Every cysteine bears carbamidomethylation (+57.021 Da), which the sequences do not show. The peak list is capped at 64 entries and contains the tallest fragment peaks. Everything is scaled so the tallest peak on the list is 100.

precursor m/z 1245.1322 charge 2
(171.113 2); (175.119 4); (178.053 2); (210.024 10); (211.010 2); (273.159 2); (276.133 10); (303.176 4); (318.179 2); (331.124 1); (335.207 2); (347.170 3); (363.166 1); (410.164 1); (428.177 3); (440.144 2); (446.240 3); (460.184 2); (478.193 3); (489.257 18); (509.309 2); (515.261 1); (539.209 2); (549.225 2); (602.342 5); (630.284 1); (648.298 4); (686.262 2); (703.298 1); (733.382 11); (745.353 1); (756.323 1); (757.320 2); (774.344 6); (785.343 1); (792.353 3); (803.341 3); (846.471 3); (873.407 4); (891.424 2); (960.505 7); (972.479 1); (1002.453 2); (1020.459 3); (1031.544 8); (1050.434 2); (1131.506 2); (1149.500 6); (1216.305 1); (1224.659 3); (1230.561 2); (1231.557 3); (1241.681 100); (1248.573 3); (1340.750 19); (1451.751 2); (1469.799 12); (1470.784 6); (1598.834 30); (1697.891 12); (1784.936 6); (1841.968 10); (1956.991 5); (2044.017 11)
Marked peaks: 175.12: y1 +R; 303.18: y2 +Q; 489.26: y3 +W; 602.34: y4 +I; 733.38: y5 +M; 846.47: y6 +I; 960.51: y7 +N; 1031.54: y8 +A; 1241.68: y10 +PL; 1340.75: y11 +V; 1469.80: y12 +E; 1598.83: y13 +E; 1697.89: y14 +V; 1784.94: y15 +S; 1841.97: y16 +G; 1956.99: y17 +D; 2044.02: y18 +S; 171.11: b2 +VA; 318.18: b3 +F; 446.24: b4 +Q; 648.30: b6 +SD; 792.35: b8 +GS; 891.42: b9 +V; 1020.46: b10 +E; 1149.50: b11 +E; 1248.57: b12 +V; 1224.66: y10-NH3; 515.26: b5-H2O; 630.28: b6-H2O; 774.34: b8-H2O; 873.41: b9-H2O; 1002.45: b10-H2O; 1131.51: b11-H2O; 1230.56: b12-H2O; 1231.56: b12-NH3; 276.13: int FQ; 331.12: int QSD; 347.17: int AFQ; 363.17: int FQS; 478.19: int FQSD; 509.31: int PLANI
Best match: VAFQSDGSVEEVPLANIMIWQR
Certainty: confident
Other candidates: -
Modifications: none
Formula: C111H173N29O34S
Calculated mass: 2488.2420 Da
Mass error: +3.1 ppm
Backbone bonds with an ion: 19 of 21
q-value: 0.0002

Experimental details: Organisms in this study: Leishmania tarentolae and Trypanosoma cruzi cruzi. Digest: trypsin. What were the spectra measured on? Q Exactive.